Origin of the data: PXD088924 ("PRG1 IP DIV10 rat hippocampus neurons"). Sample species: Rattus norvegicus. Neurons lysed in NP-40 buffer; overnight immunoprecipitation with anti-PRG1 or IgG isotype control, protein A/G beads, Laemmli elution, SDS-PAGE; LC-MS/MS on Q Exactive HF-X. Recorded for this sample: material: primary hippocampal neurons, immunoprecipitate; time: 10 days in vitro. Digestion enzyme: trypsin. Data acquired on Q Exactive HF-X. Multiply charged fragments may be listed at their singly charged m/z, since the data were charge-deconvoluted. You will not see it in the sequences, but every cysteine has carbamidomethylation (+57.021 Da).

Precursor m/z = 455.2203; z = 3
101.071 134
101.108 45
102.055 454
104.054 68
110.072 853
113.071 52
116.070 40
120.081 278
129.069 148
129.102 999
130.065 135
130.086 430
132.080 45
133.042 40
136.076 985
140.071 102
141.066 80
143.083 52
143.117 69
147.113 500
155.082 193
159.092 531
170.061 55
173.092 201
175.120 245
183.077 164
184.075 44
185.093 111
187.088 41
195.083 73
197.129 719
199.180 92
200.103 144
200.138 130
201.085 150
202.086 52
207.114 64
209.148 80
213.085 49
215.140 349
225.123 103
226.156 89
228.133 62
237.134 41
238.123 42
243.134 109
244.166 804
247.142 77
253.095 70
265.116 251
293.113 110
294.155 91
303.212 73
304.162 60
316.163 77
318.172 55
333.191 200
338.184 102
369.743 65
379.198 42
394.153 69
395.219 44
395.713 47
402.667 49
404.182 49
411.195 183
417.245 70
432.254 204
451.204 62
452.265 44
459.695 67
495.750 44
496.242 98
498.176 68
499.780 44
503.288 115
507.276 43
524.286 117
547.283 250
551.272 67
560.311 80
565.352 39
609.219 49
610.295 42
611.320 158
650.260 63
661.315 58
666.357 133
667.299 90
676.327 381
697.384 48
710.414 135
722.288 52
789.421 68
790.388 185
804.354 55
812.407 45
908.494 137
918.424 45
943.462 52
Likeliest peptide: KYEMDHNIWK
Est. probability: 99%
PTMs: none; Formula: C62H90N16O17S; Mass error: +0.0 ppm; Cleavages seen: 7 of 9; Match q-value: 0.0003; From protein: Nuclear pore complex protein Nup107 (Nup107, P52590); Position in protein: 795-804; Species: Rattus norvegicus
Explained peaks:
y(1) 147.113
y(2) 333.191
y(4) 560.311
y(5) 697.384
y(6) 812.407
y(7) 943.462
b(6) 2+ 402.667
b(7) 2+ 459.695
y(1)-H2O 129.102
y(1)-NH3 130.086
y(2)-NH3 316.163
b(3)-NH3 404.182
b(5)-NH3 650.260
b(6)-NH3 2+ 394.153
a(1) 101.108
int(MDHN) 498.176
int(HNIW) 551.272
Imm-E 102.055
Imm-M 104.054
Imm-H 110.072
Imm-Y 136.076
Imm-W 159.092